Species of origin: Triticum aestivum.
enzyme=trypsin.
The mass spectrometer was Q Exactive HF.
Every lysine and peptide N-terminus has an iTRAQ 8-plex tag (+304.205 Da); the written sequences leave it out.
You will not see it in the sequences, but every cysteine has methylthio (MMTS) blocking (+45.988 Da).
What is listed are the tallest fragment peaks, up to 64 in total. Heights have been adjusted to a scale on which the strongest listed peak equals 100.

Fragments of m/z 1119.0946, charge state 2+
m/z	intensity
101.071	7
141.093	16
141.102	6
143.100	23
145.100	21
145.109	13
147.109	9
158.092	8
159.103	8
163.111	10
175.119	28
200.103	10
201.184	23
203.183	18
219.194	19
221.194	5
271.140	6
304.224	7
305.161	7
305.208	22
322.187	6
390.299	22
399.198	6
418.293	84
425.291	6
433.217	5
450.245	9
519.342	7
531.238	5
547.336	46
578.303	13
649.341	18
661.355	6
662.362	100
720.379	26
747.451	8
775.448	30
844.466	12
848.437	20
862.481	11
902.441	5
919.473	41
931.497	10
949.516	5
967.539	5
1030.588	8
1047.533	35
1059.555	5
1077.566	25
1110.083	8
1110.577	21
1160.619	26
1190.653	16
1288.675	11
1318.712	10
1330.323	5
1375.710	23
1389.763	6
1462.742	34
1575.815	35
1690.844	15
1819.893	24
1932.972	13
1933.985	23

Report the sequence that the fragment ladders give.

At charge 2+, a precursor m/z of 1119.0946 gives a neutral mass of 2236.175 Da.

y series, C-terminal end first, starting from the mass of water plus a proton (19.018):
y1 175.119: +156.101 = R
y2 322.187: +147.068 = F
y3 450.245: +128.058 = Q
y4 578.303: +128.058 = Q
y5 649.341: +71.038 = A
y6 720.379: +71.038 = A
y7 848.437: +128.058 = Q
y8 919.473: +71.036 = A
y9 1047.533: +128.060 = Q
y10 1160.619: +113.086 = L/I
y11 1288.675: +128.056 = Q
y12 1375.710: +87.035 = S
y13 1462.742: +87.032 = S
y14 1575.815: +113.073 = L/I
y15 1690.844: +115.029 = D
y16 1819.893: +129.049 = E
MH+ exceeds the last y ion by 417.29, corresponding to L/I with the terminal +304.21

We read the b series from the N-terminus, starting from a proton (1.007):
b1 418.293: +417.286 = L/I with the terminal +304.21
b2 547.336: +129.043 = E
b3 662.362: +115.026 = D
b4 775.448: +113.086 = L/I
b5 862.481: +87.033 = S
b6 949.516: +87.035 = S
b7 1077.566: +128.050 = Q
b8 1190.653: +113.087 = L/I
b9 1318.712: +128.059 = Q
b10 1389.763: +71.051 = A

IEDLSSQLQAQAAQQFR is the matched peptide, and its calculated mass is 2236.175 Da. Caveat: nothing in these steps tells L from I.

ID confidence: high, 99%
Annotation: Q immonium = 101.071 | y1-NH3 = 158.092 | y1 = 175.119 | QA internal = 200.103 | AQA internal = 271.140 | y2-NH3 = 305.161 | y2 = 322.187 | a1 = 390.299 | QAQA internal = 399.198 | b1 = 418.293 | y3-NH3 = 433.217 | y3 = 450.245 | a2 = 519.342 | b2 = 547.336 | y4 = 578.303 | y5 = 649.341 | b3 = 662.362 | y6 = 720.379 | a4 = 747.451 | b4 = 775.448 | b5-H2O = 844.466 | y7 = 848.437 | b5 = 862.481 | y8-NH3 = 902.441 | y8 = 919.473 | b6-H2O = 931.497 | b6 = 949.516 | y9 = 1047.533 | b7-H2O = 1059.555 | b7 = 1077.566 | precursor-H2O++ = 1110.083 | precursor-NH3++ = 1110.577 | y10 = 1160.619 | b8 = 1190.653 | y11 = 1288.675 | b9 = 1318.712 | y12 = 1375.710 | b10 = 1389.763 | y13 = 1462.742 | y14 = 1575.815 | y15 = 1690.844 | y16 = 1819.893